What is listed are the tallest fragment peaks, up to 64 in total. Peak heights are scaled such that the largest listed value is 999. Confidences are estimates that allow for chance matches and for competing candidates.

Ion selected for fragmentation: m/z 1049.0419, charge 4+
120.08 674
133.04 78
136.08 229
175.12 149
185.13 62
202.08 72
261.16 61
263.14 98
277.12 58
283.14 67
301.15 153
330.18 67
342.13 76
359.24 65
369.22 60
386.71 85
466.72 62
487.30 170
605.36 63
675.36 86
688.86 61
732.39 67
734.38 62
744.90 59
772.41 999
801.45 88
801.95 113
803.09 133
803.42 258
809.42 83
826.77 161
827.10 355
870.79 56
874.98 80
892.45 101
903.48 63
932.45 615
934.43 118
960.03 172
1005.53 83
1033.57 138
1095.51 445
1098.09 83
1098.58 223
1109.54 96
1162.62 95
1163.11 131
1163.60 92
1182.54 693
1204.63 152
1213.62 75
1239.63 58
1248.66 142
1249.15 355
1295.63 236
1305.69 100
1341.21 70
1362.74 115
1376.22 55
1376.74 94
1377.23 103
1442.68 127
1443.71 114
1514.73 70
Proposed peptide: NSVFQQGMKNKILIFGLFEETALAAFLSYC[+57.0215]PGMGAALR
Confidence in the match: firm, 99%
Could also be: -
Theoretical neutral mass: 4192.1312 Da
Precursor mass error: +1.7 ppm
Explained intensity: 69%
Bond coverage: 21 of 37
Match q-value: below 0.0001
Neutral mass: 4192.138 Da
What each peak is:
120.08	imm. F
133.04	imm. C(cam)
136.08	imm. Y
175.12	y1+
185.13	AL internal
202.08	b2+
261.16	IF internal
277.12	FE internal
283.14	b3-H2O+
301.15	b3+
359.24	y3+
386.71	y8++
466.72	y9++
487.30	y5+
675.36	y7+
732.39	b19+++
744.90	b13++
772.41	y8+
801.45	b14++
801.95	b14++ M+1
874.98	b15++
903.48	b16++
932.45	y9+
960.03	b17++
1033.57	b18++
1095.51	y10+
1098.09	b19++
1162.62	b20++
1182.54	y11+
1204.63	b21-NH3++
1239.63	b22-H2O++
1248.66	b22++
1249.15	b22++ M+1
1295.63	y12+
1376.22	b25++
1442.68	y13+

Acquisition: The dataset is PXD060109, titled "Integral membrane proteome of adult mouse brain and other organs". Organism(s): Mus musculus. Sample conditions: genotype: wild type; material: kidney; extract: integral membrane fraction (carbonate-extracted); time: adult. Peptides were produced with trypsin as the protease.